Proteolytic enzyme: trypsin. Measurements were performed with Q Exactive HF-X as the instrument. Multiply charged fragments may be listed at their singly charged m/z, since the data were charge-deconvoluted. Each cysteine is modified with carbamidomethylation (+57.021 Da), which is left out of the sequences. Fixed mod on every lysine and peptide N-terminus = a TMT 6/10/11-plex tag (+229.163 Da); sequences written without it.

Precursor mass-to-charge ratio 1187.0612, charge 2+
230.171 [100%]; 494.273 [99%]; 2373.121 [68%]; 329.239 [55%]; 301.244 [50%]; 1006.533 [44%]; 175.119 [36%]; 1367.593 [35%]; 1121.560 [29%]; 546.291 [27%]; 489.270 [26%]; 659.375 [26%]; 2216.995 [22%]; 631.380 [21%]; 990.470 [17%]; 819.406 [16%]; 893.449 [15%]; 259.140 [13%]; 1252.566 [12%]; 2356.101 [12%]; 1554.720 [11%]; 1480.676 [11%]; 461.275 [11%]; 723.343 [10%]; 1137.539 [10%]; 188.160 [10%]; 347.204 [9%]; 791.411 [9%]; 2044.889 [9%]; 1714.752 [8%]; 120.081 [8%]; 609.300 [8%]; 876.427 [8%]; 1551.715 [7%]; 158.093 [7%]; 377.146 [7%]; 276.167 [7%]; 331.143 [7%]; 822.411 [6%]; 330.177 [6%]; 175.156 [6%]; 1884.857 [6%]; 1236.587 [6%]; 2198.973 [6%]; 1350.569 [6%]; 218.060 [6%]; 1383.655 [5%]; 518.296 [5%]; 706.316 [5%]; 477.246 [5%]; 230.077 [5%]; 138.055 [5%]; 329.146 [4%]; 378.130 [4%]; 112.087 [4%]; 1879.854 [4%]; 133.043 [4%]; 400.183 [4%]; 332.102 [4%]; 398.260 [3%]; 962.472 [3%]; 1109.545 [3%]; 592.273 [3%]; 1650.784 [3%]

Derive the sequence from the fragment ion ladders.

The precursor sits at m/z 1187.0612 with charge 2+, so the neutral mass is 2372.108 Da.

y ions: C-terminus first, starting mass water plus a proton (19.018):
y1 175.119: +156.101 = R
y2 276.167: +101.048 = T
y3 347.204: +71.037 = A
y4 494.273: +147.069 = F
y5 609.300: +115.027 = D
y6 723.343: +114.043 = N
y7 822.411: +99.068 = V
y8 893.449: +71.038 = A
y9 1006.533: +113.084 = L/I
y10 1121.560: +115.027 = D
y11 1236.587: +115.027 = D
y12 1383.655: +147.068 = F
y14 1554.720: +171.065 = possibly G + N (order not shown)
y15 1714.752: +160.032 = C(+57.02)
y17 1884.857: +170.105 = possibly A + V, or G + L/I (order not shown)
y18 2044.889: +160.032 = C(+57.02)
Step from the last y ion to MH+: 328.23 = V with the terminal +229.16

Beginning at a proton (1.007), read the b ions from the N-terminus:
b1 329.239: +328.232 = V with the terminal +229.16
b2 489.270: +160.031 = C(+57.02)
b3 546.291: +57.021 = G
b4 659.375: +113.084 = L/I
b5 819.406: +160.031 = C(+57.02)
b6 876.427: +57.021 = G
b7 990.470: +114.043 = N
b8 1137.539: +147.069 = F
b9 1252.566: +115.027 = D
b10 1367.593: +115.027 = D
b11 1480.676: +113.083 = L/I
b12 1551.715: +71.039 = A
b13 1650.784: +99.069 = V
b15 1879.854: +229.070 = possibly D + N (order not shown)

This spectrum was matched to VCGLCGNFDDIAVNDFATR, which has a computed mass of 2372.109 Da. The steps do not tell L from I, so the letters chosen there are not shown by the ladders.

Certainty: 0.99
Labelled peaks: 112.087 = immonium R-NH3; 120.081 = immonium F; 133.043 = immonium C(cam); 158.093 = y(1)-NH3; 175.119 = y(1); 218.060 = internal-CG; 230.077 = internal-ND; 230.171 = intact tag; 259.140 = y(2)-NH3; 276.167 = y(2); 301.244 = a(1); 329.146 = internal-VND; 329.239 = b(1); 330.177 = y(3)-NH3; 331.143 = internal-CGL; 332.102 = internal-CGN; 347.204 = y(3); 377.146 = internal-NFD; 378.130 = internal-FDD; 400.183 = internal-AVND; 461.275 = a(2); 477.246 = y(4)-NH3; 489.270 = b(2); 494.273 = y(4); 518.296 = a(3); 546.291 = b(3); 592.273 = y(5)-NH3; 609.300 = y(5); 631.380 = a(4); 659.375 = b(4); 706.316 = y(6)-NH3; 723.343 = y(6); 791.411 = a(5); 819.406 = b(5); 822.411 = y(7); 876.427 = b(6); 893.449 = y(8); 962.472 = a(7); 990.470 = b(7); 1006.533 = y(9); 1109.545 = a(8); 1121.560 = y(10); 1137.539 = b(8); 1236.587 = y(11); 1252.566 = b(9); 1350.569 = b(10)-NH3; 1367.593 = b(10); 1383.655 = y(12); 1480.676 = b(11); 1551.715 = b(12); 1554.720 = y(14); 1650.784 = b(13); 1714.752 = y(15); 1879.854 = b(15); 1884.857 = y(17); 2044.889 = y(18); 2373.121 = prec